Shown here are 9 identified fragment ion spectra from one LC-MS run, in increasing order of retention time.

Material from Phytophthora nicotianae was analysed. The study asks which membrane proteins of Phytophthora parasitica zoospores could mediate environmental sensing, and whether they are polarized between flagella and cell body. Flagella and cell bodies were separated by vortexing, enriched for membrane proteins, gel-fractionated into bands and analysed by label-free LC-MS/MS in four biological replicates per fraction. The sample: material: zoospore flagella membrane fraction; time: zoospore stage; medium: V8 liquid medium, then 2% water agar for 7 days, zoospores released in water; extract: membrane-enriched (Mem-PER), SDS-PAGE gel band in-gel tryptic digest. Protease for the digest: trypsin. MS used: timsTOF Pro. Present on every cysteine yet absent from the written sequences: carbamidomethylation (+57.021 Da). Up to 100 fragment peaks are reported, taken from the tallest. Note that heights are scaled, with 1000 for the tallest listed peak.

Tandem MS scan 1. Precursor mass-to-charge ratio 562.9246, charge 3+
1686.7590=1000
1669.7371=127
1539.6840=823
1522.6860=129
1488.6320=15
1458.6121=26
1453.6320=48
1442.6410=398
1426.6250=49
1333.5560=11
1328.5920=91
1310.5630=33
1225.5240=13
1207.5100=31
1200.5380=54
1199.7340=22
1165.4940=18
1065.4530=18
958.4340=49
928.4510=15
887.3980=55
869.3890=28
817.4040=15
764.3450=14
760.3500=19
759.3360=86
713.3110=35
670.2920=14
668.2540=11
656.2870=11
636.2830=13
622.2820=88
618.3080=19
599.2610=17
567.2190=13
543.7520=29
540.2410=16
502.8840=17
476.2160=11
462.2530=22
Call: FPNQNQAQHCWTR (secure)
Annotated peaks: y3 at 462.25, y8^2 at 543.75, y4 at 622.28, y10-NH3^2 at 656.29, y11-NH3^2 at 713.31, y5 at 759.34, y6-H2O at 869.39, y6 at 887.40, y7 at 958.43, y9 at 1200.54, b10-H2O at 1207.51, b10 at 1225.52, y10 at 1328.59, y11 at 1442.64, y12-NH3 at 1522.69, y12 at 1539.68, prec at 1686.76

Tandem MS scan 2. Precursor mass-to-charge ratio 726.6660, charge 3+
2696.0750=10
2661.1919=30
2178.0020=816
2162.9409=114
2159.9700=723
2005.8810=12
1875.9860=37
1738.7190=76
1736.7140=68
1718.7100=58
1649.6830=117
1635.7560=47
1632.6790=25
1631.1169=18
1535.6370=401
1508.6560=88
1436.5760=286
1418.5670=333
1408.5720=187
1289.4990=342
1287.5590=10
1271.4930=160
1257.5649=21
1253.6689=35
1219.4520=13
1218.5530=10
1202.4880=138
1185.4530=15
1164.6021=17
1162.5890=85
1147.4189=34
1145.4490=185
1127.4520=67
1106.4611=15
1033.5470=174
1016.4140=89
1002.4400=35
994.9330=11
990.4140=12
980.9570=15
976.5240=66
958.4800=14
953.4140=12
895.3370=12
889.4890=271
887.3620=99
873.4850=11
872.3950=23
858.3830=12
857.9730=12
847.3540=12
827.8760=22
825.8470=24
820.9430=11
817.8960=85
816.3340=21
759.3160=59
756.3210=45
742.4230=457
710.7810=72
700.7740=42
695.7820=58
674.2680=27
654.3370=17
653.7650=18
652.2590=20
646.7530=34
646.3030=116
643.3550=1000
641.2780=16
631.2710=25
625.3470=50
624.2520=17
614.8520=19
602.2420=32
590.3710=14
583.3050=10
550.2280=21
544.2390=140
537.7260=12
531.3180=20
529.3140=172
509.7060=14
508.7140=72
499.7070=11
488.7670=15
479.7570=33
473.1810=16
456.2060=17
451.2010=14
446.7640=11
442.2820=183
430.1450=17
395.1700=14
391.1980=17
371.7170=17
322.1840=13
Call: AKNDDPDMEEGSFVNSPAVR (secure)
Annotated peaks: y6^2 at 322.18, y7^2 at 371.72, int GSFV at 391.20, y4 at 442.28, y9-H2O^2 at 479.76, y9^2 at 488.77, b9-H2O^2 at 499.71, y5 at 529.31, b5 at 544.24, y6-H2O at 625.35, y6 at 643.36, y7 at 742.42, b7 at 756.32, b14-H2O^2 at 759.32, b15-H2O^2 at 816.33, b8 at 887.36, y8 at 889.49, y9 at 976.52, b19^2 at 1002.44, b9 at 1016.41, y10 at 1033.55, b10 at 1145.45, y11 at 1162.59, b11-NH3 at 1185.45, b12-H2O at 1271.49, b12 at 1289.50, a13 at 1408.57, b13-H2O at 1418.57, b13 at 1436.58, b14 at 1535.64, b15 at 1649.68, b16-H2O at 1718.71, b16 at 1736.71

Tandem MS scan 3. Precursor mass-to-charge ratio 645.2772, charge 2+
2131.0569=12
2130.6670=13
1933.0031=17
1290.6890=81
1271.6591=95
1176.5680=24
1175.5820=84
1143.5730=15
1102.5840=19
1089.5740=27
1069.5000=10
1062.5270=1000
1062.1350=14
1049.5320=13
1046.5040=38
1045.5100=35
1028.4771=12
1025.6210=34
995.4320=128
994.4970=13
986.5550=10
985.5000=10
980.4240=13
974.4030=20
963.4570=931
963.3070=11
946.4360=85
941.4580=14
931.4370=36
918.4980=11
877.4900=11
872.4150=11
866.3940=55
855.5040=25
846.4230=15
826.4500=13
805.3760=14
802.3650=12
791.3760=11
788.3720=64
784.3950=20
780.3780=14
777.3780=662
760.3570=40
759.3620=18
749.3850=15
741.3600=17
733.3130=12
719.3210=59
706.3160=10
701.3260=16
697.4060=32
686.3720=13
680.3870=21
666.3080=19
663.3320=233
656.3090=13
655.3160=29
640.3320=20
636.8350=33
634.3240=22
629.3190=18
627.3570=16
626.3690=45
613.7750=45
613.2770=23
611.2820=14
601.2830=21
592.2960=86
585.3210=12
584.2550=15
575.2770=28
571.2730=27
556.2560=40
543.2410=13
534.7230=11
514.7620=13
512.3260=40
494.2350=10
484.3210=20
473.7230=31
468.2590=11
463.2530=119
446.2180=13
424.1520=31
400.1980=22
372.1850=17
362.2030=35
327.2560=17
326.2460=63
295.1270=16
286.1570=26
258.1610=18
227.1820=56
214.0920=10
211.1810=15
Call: FM[Oxidation]EFYAM[Oxidation]YR (probable)
Annotated peaks: b3 at 424.15, y4 at 556.26, prec-CH4SO^2 at 613.28, y5 at 719.32, y6 at 866.39, y7-CH4SO at 931.44, y7 at 995.43

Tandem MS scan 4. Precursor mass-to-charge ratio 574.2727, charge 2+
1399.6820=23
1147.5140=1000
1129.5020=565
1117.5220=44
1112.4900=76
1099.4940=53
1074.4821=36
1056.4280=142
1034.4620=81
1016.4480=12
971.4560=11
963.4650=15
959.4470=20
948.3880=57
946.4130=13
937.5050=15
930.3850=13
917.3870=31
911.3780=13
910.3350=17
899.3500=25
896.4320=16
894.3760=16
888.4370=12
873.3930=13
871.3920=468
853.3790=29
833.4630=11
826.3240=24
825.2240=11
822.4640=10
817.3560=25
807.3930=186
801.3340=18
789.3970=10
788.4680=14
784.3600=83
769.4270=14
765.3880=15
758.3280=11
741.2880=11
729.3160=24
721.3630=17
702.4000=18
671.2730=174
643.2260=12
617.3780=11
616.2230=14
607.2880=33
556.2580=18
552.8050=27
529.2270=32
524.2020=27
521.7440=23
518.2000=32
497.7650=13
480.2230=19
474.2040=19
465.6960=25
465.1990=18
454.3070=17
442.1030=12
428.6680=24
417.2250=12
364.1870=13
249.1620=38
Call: LYSIFDM[Oxidation]DK (secure)
Annotated peaks: a2 at 249.16, b3 at 364.19, y4 at 524.20, y5 at 671.27, b6-H2O at 721.36, y6 at 784.36, y7-CH4SO at 807.39, y7-H2O at 853.38, y7 at 871.39, y8-H2O at 1016.45, y8 at 1034.46

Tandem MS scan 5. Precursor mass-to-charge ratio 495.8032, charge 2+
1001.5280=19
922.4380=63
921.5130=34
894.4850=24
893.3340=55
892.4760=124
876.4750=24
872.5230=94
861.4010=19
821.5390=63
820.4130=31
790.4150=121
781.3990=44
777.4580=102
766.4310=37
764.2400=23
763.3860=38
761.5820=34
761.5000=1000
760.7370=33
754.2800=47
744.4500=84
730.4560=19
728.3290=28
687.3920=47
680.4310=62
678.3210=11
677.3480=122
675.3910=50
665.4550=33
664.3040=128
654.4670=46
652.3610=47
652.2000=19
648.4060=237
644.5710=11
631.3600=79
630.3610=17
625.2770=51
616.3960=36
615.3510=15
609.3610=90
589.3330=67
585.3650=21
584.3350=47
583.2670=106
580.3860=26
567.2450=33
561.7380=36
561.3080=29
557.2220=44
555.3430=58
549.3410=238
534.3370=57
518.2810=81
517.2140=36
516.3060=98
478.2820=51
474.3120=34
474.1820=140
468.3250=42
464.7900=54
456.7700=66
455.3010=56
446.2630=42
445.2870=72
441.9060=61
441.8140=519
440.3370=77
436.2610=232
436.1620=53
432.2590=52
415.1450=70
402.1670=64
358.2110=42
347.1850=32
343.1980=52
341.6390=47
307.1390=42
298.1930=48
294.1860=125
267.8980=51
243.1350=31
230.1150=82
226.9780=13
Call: TQLVLAAFK (secure)
Annotated peaks: b2 at 230.12, y2 at 294.19, b3 at 343.20, y4 at 436.26, y8^2 at 445.29, y5 at 549.34, b5 at 555.34, b6-NH3 at 609.36, y6 at 648.41, y7 at 761.50, y8-NH3 at 872.52

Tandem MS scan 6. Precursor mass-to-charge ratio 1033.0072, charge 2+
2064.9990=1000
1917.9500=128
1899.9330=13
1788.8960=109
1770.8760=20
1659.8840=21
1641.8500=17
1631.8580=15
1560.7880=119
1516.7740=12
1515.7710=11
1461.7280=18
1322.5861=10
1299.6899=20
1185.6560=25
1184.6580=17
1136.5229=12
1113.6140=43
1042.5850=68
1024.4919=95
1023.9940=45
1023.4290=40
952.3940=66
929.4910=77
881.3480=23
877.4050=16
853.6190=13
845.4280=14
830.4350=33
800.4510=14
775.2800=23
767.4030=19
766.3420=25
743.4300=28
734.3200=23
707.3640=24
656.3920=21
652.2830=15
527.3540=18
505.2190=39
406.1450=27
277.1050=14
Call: KVVVTESGELAADNFVEEE (secure)
Annotated peaks: y2 at 277.11, y3 at 406.15, y4 at 505.22, b5 at 527.35, y5 at 652.28, b6 at 656.39, b14^2 at 707.36, b7 at 743.43, b8 at 800.45, b16^2 at 830.44, y7 at 881.35, b9 at 929.49, y8 at 952.39, y9 at 1023.43, prec-H2O^2 at 1023.99, prec-NH3^2 at 1024.49, b10 at 1042.59, b11 at 1113.61, y10 at 1136.52, b12 at 1184.66, b13 at 1299.69, y12 at 1322.59, b15 at 1560.79, a16 at 1631.86, b16-H2O at 1641.85, b16 at 1659.88, b17-H2O at 1770.88, b17 at 1788.90, b18-H2O at 1899.93, b18 at 1917.95, prec at 2065.00

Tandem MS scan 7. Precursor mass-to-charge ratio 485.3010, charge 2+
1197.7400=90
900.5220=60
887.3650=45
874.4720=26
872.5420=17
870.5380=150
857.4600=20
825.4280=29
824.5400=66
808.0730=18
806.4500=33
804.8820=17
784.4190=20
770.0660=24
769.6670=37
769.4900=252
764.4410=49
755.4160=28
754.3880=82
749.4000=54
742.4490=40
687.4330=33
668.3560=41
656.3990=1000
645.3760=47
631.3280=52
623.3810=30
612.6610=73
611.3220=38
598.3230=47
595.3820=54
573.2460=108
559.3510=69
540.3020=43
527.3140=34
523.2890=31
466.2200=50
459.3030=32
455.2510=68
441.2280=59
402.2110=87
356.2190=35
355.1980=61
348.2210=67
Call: VTIPLDLAK (probable)
Annotated peaks: y5 at 559.35, y6 at 656.40, y7 at 769.49, y8 at 870.54

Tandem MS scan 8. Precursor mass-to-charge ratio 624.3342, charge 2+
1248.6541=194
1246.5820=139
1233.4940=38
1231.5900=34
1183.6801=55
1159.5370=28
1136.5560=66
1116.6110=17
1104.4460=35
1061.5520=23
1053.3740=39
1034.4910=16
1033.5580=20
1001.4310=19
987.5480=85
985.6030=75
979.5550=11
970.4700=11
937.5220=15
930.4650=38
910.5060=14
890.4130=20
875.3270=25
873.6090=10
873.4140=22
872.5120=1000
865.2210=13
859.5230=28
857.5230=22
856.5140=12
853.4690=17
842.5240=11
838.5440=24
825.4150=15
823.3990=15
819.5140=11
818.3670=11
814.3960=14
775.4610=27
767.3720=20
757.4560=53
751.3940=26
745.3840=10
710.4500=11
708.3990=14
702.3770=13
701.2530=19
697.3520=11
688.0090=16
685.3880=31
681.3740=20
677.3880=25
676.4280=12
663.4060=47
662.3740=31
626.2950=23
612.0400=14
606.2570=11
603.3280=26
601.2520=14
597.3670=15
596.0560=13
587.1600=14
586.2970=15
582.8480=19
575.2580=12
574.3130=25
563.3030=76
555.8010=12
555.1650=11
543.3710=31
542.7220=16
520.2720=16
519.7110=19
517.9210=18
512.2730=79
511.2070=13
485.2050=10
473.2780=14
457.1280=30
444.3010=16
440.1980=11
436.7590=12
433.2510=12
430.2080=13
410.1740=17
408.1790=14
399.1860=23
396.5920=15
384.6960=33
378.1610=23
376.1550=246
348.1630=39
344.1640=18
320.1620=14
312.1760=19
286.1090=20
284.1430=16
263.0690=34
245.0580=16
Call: M[Oxidation]DIPIVSDITK (secure)
Annotated peaks: b2-H2O at 245.06, b2 at 263.07, a3 at 348.16, b3 at 376.16, y8^2 at 436.76, int PIVSD at 512.27, y5 at 563.30, b5 at 586.30, y6 at 662.37, b7-CH4SO at 708.40, y7-H2O at 757.46, y7 at 775.46, y8 at 872.51, y9 at 985.60

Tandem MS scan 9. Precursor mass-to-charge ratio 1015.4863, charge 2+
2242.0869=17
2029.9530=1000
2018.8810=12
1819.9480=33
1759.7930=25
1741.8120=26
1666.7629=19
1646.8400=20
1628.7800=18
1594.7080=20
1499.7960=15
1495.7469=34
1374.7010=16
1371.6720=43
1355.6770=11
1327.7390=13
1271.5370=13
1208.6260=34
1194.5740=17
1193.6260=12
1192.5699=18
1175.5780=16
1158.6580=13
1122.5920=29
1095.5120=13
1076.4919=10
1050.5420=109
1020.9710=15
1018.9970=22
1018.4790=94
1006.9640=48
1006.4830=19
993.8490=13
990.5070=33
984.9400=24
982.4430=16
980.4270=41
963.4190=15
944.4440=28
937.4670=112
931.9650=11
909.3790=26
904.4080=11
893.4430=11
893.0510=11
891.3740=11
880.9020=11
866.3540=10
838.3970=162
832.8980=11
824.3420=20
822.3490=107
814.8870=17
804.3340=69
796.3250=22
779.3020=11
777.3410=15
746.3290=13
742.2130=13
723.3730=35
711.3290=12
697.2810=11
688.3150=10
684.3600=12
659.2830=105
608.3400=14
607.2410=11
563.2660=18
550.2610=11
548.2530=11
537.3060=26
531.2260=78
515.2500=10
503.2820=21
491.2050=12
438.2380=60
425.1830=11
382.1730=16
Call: AAQMEQYSALVDDAVAYGK (secure)
Annotated peaks: y4 at 438.24, b5 at 531.23, y5 at 537.31, y6 at 608.34, b6 at 659.28, y7 at 723.37, b7-H2O at 804.33, y15^2 at 814.89, b7 at 822.35, y8 at 838.40, b8-H2O at 891.37, b8 at 909.38, y9 at 937.47, y17^2 at 944.44, b9 at 980.43, prec-H2O^2 at 1006.48, prec-NH3^2 at 1006.96, y10 at 1050.54, b10-NH3 at 1076.49, b11 at 1192.57, y12 at 1208.63, y13 at 1371.67, y15 at 1628.78, y16-H2O at 1741.81, prec at 2029.95